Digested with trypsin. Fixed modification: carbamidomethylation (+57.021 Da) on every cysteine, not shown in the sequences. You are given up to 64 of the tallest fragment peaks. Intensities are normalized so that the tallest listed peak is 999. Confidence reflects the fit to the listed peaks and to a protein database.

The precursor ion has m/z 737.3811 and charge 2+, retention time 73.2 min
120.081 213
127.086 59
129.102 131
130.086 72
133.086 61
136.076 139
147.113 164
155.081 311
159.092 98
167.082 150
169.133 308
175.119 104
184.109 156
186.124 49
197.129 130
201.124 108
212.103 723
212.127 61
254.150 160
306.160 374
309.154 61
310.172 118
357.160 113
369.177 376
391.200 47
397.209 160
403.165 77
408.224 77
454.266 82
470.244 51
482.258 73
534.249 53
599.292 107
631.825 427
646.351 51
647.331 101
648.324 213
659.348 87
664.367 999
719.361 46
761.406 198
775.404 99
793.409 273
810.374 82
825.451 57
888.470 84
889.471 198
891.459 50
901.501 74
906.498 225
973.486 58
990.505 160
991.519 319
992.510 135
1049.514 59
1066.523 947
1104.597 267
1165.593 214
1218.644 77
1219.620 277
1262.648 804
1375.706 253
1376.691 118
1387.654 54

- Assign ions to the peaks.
  - 147.113: y1 +K
- 397.209: y3 +SY
- 664.367: y6 +PGI
- 793.409: y7 +E
- 906.498: y8 +L
- 1066.523: y9 +C
- 1165.593: y10 +V
- 1262.648: y11 +P
- 631.825: y11++
- 1376.691: y12 +N
- 212.103: b2 +PN
- 309.154: b3 +P
- 408.224: b4 +V
- 129.102: y1-H2O
- 130.086: y1-NH3
- 646.351: y6-H2O
- 775.404: y7-H2O
- 889.471: y8-NH3
- 391.200: b4-NH3
- 184.109: a2
- 127.086: internal-PG-CO
- 155.081: internal-PG
- 169.133: internal-PV-CO
- 197.129: internal-PV
- 201.124: internal-IS
- 357.160: internal-PVC
- 403.165: internal-CLE
- 470.244: internal-PVCL
- 136.076: immonium Y

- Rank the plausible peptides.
  PNPVCLEPGISYK, high, 90%

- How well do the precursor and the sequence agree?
  Theory gives m/z 737.3740; the error is then +9.7 ppm.